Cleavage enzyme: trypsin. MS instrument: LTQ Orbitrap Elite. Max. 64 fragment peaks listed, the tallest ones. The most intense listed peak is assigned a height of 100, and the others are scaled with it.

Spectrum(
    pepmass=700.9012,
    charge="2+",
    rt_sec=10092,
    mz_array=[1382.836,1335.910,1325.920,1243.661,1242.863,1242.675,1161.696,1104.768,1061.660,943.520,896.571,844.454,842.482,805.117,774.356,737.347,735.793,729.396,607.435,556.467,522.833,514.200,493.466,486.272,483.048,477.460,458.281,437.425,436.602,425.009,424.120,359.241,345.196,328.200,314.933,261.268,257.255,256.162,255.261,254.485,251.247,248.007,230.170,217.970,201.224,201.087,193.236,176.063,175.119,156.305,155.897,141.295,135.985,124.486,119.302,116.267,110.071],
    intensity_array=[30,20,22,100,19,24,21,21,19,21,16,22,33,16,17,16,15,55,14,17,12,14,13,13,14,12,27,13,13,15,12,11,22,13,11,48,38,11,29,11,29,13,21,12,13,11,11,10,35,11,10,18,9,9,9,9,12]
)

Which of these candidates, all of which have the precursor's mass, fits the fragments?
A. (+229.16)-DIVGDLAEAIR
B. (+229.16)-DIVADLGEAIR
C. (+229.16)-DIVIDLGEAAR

Choice A ((+229.16)-DIVGDLAEAIR). Counting the matched b and y ions gives 8 for A, 6 for B and 5 for C.

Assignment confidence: high
Identified fragments: y1 at 175.119; cleaved tag at 230.170; b1 at 345.196; y3 at 359.241; b2 at 458.281; b5 at 729.396; b6 at 842.482; y8 at 844.454; y9 at 943.520